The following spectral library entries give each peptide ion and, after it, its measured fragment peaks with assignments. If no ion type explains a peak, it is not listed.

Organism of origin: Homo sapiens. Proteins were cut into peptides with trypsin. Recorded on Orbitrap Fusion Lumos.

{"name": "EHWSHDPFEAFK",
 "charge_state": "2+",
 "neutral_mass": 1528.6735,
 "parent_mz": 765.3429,
 "mz_values": [129.102, 130.086, 147.113, 249.099, 267.111, 294.182, 365.221, 418.201, 445.213, 453.191, 738.390, 756.349, 774.306, 792.315, 853.420, 990.473, 1077.515, 1263.603],
 "intensity_values": [0.568, 0.272, 0.445, 0.558, 1.000, 0.273, 0.249, 0.158, 0.173, 0.315, 0.798, 0.225, 0.223, 0.274, 0.172, 0.289, 0.301, 0.344],
 "ion": ["y1-H2O", "y1-NH3", "y1", "b2-H2O", "b2", "y2", "y3", "y7-H2O 2+", "internal-PFEA", "b3", "y6", "prec-H2O 2+", "b6-H2O", "b6", "y7", "y8", "y9", "y10"]}
P(correct): 99%

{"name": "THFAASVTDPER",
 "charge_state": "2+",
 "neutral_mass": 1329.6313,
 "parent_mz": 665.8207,
 "mz_values": [120.080, 158.093, 175.118, 191.116, 211.118, 219.113, 239.113, 285.134, 386.181, 401.213, 457.217, 514.247, 528.252, 615.301, 617.284, 803.389, 874.425, 927.459, 930.430, 945.462, 1092.529],
 "intensity_values": [0.049, 0.067, 0.371, 0.037, 0.113, 0.048, 1.000, 0.066, 0.431, 0.872, 0.119, 0.053, 0.061, 0.089, 0.063, 0.242, 0.256, 0.054, 0.057, 0.684, 0.830],
 "ion": ["Imm-F", "y1-NH3", "y1", "internal-FA-CO", "a2", "internal-FA", "b2", "internal-HF", "b3", "y3", "b4", "b10 2+", "b5", "y11 2+", "y5", "y7", "y8", "y9-H2O", "b9", "y9", "y10"]}
P(correct): 99%

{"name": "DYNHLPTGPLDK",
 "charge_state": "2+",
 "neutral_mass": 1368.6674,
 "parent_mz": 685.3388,
 "mz_values": [129.101, 130.086, 136.075, 147.112, 251.101, 262.139, 365.192, 472.275, 489.276, 502.202, 513.173, 529.293, 530.197, 546.294, 581.291, 615.287, 630.345, 643.281, 676.828, 709.385, 727.396, 840.478, 898.408, 977.529],
 "intensity_values": [0.627, 0.104, 0.291, 0.176, 0.225, 0.242, 0.075, 0.131, 0.072, 0.303, 0.084, 0.204, 0.438, 0.076, 0.139, 0.194, 0.081, 0.361, 0.083, 0.109, 1.000, 0.326, 0.088, 0.110],
 "ion": ["y1-H2O", "y1-NH3", "Imm-Y", "y1", "a2", "y2", "internal-NHL", "y4", "y9 2+", "a4", "b4-NH3", "y5", "b4", "y10 2+", "internal-PTGPLD", "a5", "y6", "b5", "prec-NH3 2+", "y7-H2O", "y7", "y8", "b8", "y9"]}
P(correct): 99%

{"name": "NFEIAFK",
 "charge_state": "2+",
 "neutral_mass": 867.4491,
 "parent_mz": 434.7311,
 "mz_values": [120.080, 129.102, 130.086, 147.112, 234.123, 245.092, 262.121, 294.181, 365.217, 478.301, 607.343],
 "intensity_values": [1.000, 0.244, 0.112, 0.214, 0.212, 0.064, 0.068, 0.161, 0.199, 0.213, 0.205],
 "ion": ["Imm-F", "y1-H2O", "y1-NH3", "y1", "a2", "b2-NH3", "b2", "y2", "y3", "y4", "y5"]}
P(correct): 99%